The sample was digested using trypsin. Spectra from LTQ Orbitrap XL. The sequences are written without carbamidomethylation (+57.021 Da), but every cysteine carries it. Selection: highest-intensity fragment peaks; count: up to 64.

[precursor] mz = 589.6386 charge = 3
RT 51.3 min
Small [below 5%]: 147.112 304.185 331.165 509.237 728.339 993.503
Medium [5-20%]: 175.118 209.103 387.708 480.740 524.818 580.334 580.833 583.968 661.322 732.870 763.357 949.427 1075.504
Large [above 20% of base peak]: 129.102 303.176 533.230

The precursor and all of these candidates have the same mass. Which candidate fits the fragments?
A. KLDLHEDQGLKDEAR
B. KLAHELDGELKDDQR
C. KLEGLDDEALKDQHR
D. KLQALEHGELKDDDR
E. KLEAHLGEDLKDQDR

Answer: B, KLAHELDGELKDDQR. Matching b and y ions: 3 for A, 11 for B, 2 for C, 2 for D and 8 for E.

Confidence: very strong
Explained peaks:
175.118  y1
303.176  y2
533.230  y4
661.322  y5
331.165  y5++
387.708  y6++
480.740  y8++
1075.504  y9
763.357  y13++
993.503  b9
732.870  b13++
583.968  precursor-NH3+++
209.103  int(AH)